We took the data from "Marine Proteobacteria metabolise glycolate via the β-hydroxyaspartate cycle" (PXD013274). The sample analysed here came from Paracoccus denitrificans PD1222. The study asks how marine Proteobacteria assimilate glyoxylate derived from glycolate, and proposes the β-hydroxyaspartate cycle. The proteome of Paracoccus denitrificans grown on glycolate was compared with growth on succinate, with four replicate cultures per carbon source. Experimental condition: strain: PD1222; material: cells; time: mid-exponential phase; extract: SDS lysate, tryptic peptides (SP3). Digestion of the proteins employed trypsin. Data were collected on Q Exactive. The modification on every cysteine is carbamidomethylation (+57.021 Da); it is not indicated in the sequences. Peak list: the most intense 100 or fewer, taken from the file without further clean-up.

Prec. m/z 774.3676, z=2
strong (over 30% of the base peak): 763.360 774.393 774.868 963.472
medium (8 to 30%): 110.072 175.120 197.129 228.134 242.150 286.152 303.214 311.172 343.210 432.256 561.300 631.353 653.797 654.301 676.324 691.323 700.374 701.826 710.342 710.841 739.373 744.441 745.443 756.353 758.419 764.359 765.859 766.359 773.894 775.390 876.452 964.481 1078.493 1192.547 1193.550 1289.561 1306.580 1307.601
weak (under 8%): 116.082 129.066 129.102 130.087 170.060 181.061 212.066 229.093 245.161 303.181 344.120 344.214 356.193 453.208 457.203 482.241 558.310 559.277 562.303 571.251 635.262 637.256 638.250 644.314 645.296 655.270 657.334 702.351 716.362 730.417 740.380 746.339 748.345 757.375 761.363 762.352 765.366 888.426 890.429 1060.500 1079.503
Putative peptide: GALNNDSISDEERK (99%)
Mass error: -1.1 ppm | Share of listed intensity explained: 53% | Backbone bonds with an ion: 11 of 13 | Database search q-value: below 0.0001 | Species: Paracoccus denitrificans | Residues the ladder does not order: G1-A2, R13-K14
Annotated peaks: 129.066 -> b2, 129.102 -> y1-H2O, 130.087 -> y1-NH3, 228.134 -> internal LN, 229.093 -> internal NN, 242.150 -> b3, 286.152 -> internal ER, 303.214 -> y2, 344.120 -> internal NND, 356.193 -> b4, 432.256 -> y3, 453.208 -> b5-NH3, 457.203 -> internal LNND, 482.241 -> y8 2+, 561.300 -> y4, 562.303 -> y4 iso1, 653.797 -> y11 2+, 654.301 -> y11 2+ iso1, 655.270 -> b7-NH3, 676.324 -> y5, 701.826 -> y12-NH3 2+, 710.342 -> y12 2+, 710.841 -> y12 2+ iso1, 746.339 -> y6-NH3, 763.360 -> y6, 764.359 -> y6 iso1, 765.366 -> y6 iso2, 765.859 -> parent-NH3 2+, 766.359 -> parent-NH3 2+ iso1, 876.452 -> y7, 963.472 -> y8, 964.481 -> y8 iso1, 1060.500 -> y9-H2O, 1078.493 -> y9, 1079.503 -> y9 iso1, 1192.547 -> y10, 1193.550 -> y10 iso1, 1289.561 -> y11-NH3, 1306.580 -> y11